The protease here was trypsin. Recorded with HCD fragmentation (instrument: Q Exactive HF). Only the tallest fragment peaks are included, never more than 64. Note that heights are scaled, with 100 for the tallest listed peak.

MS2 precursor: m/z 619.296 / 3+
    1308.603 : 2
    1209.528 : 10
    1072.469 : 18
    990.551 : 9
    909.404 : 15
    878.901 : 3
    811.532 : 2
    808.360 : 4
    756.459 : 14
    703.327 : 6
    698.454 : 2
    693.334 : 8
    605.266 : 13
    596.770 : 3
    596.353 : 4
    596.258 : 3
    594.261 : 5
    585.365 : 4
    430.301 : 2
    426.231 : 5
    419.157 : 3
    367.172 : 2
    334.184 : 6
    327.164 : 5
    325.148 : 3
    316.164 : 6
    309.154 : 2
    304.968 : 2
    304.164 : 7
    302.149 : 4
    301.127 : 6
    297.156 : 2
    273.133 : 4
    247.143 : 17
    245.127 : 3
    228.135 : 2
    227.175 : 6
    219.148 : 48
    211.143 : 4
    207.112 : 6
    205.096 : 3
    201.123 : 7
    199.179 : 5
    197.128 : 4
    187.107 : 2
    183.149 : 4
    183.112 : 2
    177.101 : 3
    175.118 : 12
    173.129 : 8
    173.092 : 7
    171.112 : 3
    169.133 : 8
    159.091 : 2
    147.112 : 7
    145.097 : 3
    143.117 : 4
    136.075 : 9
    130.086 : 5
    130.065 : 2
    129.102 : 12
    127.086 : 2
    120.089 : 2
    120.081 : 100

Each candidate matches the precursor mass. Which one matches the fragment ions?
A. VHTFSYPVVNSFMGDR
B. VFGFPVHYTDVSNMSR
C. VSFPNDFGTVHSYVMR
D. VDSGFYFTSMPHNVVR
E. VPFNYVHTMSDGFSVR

The answer is B. Looking at matched b and y ions, we get 2 for A, 13 for B, 3 for C, 2 for D and 3 for E.

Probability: 0.99
Peak annotations: 120.081 (immonium F); 219.148 (a2); 1072.469 (y9); 247.143 (b2); 909.404 (y8); 605.266 (y10++); 175.118 (y1); 1209.528 (y10); 136.075 (immonium Y); 693.334 (y6); 169.133 (int. PV-CO); 304.164 (b3); 703.327 (y12++); 334.184 (int. PVH); 301.127 (int. HY); 594.261 (y5); 808.360 (y7); 302.149 (int. GFP); 273.133 (int. HY-CO); 197.128 (int. PV); 245.127 (y2-NH3); 878.901 (y15++); 177.101 (int. FG-CO); 205.096 (int. FG); 596.258 (y10-H2O++); 1308.603 (y11); 187.107 (int. VS)